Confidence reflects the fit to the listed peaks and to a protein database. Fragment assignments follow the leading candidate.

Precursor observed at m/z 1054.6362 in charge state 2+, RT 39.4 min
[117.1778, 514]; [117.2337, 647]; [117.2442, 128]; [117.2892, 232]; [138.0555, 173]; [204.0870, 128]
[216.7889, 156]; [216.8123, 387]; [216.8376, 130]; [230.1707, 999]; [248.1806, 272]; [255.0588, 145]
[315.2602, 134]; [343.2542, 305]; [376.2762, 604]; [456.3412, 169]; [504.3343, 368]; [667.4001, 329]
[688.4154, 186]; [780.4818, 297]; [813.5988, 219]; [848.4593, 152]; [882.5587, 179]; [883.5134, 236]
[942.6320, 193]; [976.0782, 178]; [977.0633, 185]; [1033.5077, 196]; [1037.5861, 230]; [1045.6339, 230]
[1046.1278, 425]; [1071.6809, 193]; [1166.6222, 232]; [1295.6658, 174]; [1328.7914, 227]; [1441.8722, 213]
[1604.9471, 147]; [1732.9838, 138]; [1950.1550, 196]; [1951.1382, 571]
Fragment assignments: y1 +K(tmt) at 376.28 | y2 +Q at 504.33 | y3 +Y at 667.40 | y4 +L at 780.48 | y6 +QE at 1037.59 | y7 +E at 1166.62 | y8 +E at 1295.67 | y10²⁺ +LK(tmt) at 883.51 | b1 +(tmt)-I at 343.25 | b2 +L at 456.34 | b3 +K(tmt) at 813.60 | b4 +E at 942.63 | b5 +E at 1071.68 | b7 +QE at 1328.79 | b8 +L at 1441.87 | b9 +Y at 1604.95 | b10 +Q at 1732.98 | a1 at 315.26 | prec-H2O²⁺ at 1045.63 | prec-NH3²⁺ at 1046.13 | whole tag at 230.17
Matches: {"(tmt)-ILK(tmt)EEQELYQK(tmt)": "99%"}
Mods: a TMT 6/10/11-plex tag on the N-terminus, a TMT 6/10/11-plex tag on K3 and a TMT 6/10/11-plex tag on K11; Formula: C88[13C]12H165N18[15N]3O27; Precursor mass error: +3.8 ppm; Intensity explained: 56%; Bond coverage: 9 of 10; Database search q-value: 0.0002; Stretches of unproven order: Q6-E7

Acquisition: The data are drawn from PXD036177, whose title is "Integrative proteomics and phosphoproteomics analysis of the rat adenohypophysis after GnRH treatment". This one is from Rattus norvegicus. Recorded for this sample: material: adenohypophysis; multiplexed conditions: negative control and GnRH (gonadorelin) treated. The proteins were cleaved with trypsin. Instrument = Q Exactive HF; fragmentation = HCD.